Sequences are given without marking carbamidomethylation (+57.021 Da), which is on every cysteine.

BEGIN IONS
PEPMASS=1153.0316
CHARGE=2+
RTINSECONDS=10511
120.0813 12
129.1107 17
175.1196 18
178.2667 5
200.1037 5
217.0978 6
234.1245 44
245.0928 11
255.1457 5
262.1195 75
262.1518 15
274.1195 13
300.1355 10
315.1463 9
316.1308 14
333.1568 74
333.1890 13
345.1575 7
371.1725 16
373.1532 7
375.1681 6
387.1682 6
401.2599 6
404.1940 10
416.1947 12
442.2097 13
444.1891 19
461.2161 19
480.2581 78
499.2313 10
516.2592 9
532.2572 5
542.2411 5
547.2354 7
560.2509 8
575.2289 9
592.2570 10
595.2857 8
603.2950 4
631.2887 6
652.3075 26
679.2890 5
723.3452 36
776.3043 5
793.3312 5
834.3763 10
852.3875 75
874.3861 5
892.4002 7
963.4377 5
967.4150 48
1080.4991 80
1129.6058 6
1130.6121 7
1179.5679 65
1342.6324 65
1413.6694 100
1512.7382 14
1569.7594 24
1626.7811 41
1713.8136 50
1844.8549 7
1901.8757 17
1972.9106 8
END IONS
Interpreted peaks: 175.1196: y1 +R, 262.1518: y2 +S, 333.1890: y3 +A, 480.2581: y4 +F, 595.2857: y5 +D, 652.3075: y6 +G, 723.3452: y7 +A, 852.3875: y8 +E, 967.4150: y9 +D, 1080.4991: y10 +L, 1179.5679: y11 +V, 1342.6324: y12 +Y, 1413.6694: y13 +A, 1512.7382: y14 +V, 1569.7594: y15 +G, 1626.7811: y16 +G, 1713.8136: y17 +S, 1844.8549: y18 +M, 1901.8757: y19 +G, 262.1195: b2 +NF, 333.1568: b3 +A, 404.1940: b4 +A, 461.2161: b5 +G, 592.2570: b6 +M, 679.2890: b7 +S, 793.3312: b9 +GG, 892.4002: b10 +V, 963.4377: b11 +A, 834.3763: y8-H2O, 245.0928: b2-NH3, 315.1463: b3-H2O, 316.1308: b3-NH3, 387.1682: b4-NH3, 444.1891: b5-NH3, 575.2289: b6-NH3, 776.3043: b9-NH3, 874.3861: b10-H2O, 234.1245: a2, 200.1037: int. AAG, 120.0813: immonium F
Putative IDs:
1. NFAAGMSGGVAYVLDEAGDFASR	99%
Share of listed intensity explained: 85% | Cleavages seen: 21 of 22 | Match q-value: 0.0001 | Organism: Rhizobium etli | Precursor neutral mass: 2304.049 Da

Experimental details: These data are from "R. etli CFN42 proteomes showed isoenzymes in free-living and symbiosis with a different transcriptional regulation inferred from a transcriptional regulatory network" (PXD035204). The sample was taken from Rhizobium etli CFN 42. The digest was prepared with trypsin. Instrument and fragmentation method: LTQ, HCD.